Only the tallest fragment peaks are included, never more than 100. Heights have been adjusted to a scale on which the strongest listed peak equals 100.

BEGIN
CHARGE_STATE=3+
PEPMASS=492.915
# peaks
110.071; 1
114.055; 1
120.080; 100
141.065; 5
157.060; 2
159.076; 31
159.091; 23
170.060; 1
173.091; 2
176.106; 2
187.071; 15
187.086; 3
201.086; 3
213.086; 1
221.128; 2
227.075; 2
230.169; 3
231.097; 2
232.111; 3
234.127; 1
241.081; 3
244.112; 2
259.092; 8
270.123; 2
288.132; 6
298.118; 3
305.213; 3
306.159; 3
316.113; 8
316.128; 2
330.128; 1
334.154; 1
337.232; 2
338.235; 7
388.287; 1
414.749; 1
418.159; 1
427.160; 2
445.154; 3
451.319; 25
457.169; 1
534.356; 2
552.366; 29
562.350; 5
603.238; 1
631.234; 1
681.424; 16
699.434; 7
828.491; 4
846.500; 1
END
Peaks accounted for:
y1+: 451.32
y2+: 552.37
y3+: 699.43
y4+: 846.50
b2+: 187.07
b3+: 316.11
b4+: 445.15
b5+: 631.23
y2-H2O+: 534.36
y3-H2O+: 681.42
y4-H2O+: 828.49
y4-H2O++: 414.75
a2+: 159.08
a5+: 603.24
internal AE-CO: 173.09
internal AE: 201.09
internal EE-CO: 231.10
internal EE-H2O: 241.08
internal EE: 259.09
internal EW-CO: 288.13
internal EW-H2O: 298.12
internal WF-CO: 306.16
internal EW: 316.13
internal AEE: 330.13
internal WF: 334.15
imm F: 120.08
imm W: 159.09
cleaved tag: 305.21
Peptide call: DAEEWFFTK(tmtpro)
Certainty: near certain, 99%
Bonds covered: 7 of 8
Observed mass: 1475.723 Da

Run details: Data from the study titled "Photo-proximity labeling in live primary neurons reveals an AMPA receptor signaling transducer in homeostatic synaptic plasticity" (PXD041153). The material is from Rattus norvegicus. Experimental condition: material: primary neurons. For digestion, trypsin was used. Mass spectrometer used: Orbitrap Exploris 480. Fragment peaks have been charge-reduced to 1+ wherever their charge could be determined.